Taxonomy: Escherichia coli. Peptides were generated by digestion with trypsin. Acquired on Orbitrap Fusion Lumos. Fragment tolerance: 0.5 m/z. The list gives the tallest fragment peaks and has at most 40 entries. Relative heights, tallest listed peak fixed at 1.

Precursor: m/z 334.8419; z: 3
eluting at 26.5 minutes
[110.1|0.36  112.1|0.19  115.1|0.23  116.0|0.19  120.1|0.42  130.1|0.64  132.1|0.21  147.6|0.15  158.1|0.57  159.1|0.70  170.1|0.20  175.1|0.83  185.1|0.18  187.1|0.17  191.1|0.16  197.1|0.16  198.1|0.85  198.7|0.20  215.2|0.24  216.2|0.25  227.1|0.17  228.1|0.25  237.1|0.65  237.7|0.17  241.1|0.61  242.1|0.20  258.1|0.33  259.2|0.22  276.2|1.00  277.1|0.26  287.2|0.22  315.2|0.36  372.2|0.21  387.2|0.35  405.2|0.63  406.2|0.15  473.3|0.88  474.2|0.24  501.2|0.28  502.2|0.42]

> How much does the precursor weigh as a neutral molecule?
That works out to 1001.504 Da: (m/z − 1.00728) × 3.

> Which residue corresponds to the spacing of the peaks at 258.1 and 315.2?
The gap comes to 57.1. The residue that fits is glycine (G), residue mass 57.0.

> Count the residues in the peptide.
Its length is 8 residues.

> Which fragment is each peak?
y1 +R at 175.1, y2 +T at 276.2, y3 +E at 405.2, y4 +P at 502.2, b2 +TR at 258.1, b3 +G at 315.2, b4 +W at 501.2, a3 at 287.2, b3^2 or y1-NH3 at 158.1, imm W at 159.1, y3 13C at 406.2

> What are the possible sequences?
TRGWPETR (0.99)

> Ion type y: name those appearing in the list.
y1, y2, y3 and y4.